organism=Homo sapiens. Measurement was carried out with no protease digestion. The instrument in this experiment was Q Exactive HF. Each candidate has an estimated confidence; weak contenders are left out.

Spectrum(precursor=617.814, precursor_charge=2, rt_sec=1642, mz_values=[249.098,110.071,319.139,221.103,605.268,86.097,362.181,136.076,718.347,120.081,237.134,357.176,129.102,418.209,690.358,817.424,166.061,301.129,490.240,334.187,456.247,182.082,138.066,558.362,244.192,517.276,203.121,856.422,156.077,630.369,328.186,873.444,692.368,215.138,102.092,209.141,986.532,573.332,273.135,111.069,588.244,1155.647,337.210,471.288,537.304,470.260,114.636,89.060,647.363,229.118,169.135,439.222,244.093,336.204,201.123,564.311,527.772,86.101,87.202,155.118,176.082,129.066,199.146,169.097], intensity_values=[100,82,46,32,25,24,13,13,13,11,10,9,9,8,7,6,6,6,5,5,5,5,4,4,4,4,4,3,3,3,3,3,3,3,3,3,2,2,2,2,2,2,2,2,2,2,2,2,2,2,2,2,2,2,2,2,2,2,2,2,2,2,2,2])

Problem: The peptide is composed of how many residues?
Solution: 10 residues in total.

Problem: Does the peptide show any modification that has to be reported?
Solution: Yes. Present: cyclisation to pyroglutamate on the N-terminus.

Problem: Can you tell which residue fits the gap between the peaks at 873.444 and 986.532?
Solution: Measured gap 113.088 versus residue mass 113.084: a match to leucine or isoleucine (L/I).

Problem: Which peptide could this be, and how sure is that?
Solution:
1) [-17.0265]-QHIQDIVVHY [near certain]

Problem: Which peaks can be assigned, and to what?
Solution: 182.082 y1 | 319.139 y2 | 418.209 y3 | 517.276 y4 | 630.369 y5 | 873.444 y7 | 986.532 y8 | 249.098 b2 | 362.181 b3 | 490.240 b4 | 605.268 b5 | 718.347 b6 | 817.424 b7 | 301.129 y2-H2O | 856.422 y7-NH3 | 588.244 b5-NH3 | 221.103 a2 | 334.187 a3 | 690.358 a6 | 199.146 int(VV) | 201.123 int(DI-CO) | 209.141 int(VH-CO) | 229.118 int(DI) | 237.134 int(VH) | 244.093 int(QD) | 328.186 int(DIV) | 336.204 int(VVH) | 357.176 int(IQD) | 456.247 int(QDIV) | 470.260 int(IQDI) | 86.097 imm. L/I | 110.071 imm. H | 136.076 imm. Y